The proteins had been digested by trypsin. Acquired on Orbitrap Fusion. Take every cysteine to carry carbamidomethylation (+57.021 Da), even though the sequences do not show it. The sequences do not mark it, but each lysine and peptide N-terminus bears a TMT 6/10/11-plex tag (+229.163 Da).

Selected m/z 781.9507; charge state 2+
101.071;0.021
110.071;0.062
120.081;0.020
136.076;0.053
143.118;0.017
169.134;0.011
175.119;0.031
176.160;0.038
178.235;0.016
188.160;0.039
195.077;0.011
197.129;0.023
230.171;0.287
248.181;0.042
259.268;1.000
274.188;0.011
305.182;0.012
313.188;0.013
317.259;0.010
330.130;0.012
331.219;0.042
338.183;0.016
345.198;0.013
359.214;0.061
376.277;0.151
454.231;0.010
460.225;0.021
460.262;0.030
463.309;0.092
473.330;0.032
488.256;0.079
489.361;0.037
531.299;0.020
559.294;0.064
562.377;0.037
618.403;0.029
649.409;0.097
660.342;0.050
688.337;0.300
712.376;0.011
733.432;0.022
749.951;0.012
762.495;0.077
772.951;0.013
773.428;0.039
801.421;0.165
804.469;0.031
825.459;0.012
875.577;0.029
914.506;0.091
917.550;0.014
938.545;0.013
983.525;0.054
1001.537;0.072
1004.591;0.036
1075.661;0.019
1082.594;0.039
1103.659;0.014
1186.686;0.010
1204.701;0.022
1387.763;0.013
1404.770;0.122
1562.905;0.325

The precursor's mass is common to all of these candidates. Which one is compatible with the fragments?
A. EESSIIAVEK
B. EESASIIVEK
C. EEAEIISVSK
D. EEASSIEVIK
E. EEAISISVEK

C; EEAEIISVSK. Matched b and y ions per candidate: 5 for A, 5 for B, 15 for C, 7 for D and 6 for E.

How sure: highly likely
Fragment matches: 230.171 = intact tag | 330.130 = internal EAE | 331.219 = a1+ | 359.214 = b1+ | 376.277 = y1+ | 460.262 = a2+ | 463.309 = y2+ | 488.256 = b2+ | 531.299 = a3+ | 559.294 = b3+ | 562.377 = y3+ | 649.409 = y4+ | 660.342 = a4+ | 688.337 = b4+ | 762.495 = y5+ | 772.951 = prec-H2O++ | 773.428 = a5+ | 801.421 = b5+ | 875.577 = y6+ | 914.506 = b6+ | 983.525 = b7-H2O+ | 1001.537 = b7+ | 1075.661 = y8+ | 1082.594 = b8-H2O+ | 1186.686 = y9-H2O+ | 1204.701 = y9+ | 1562.905 = prec+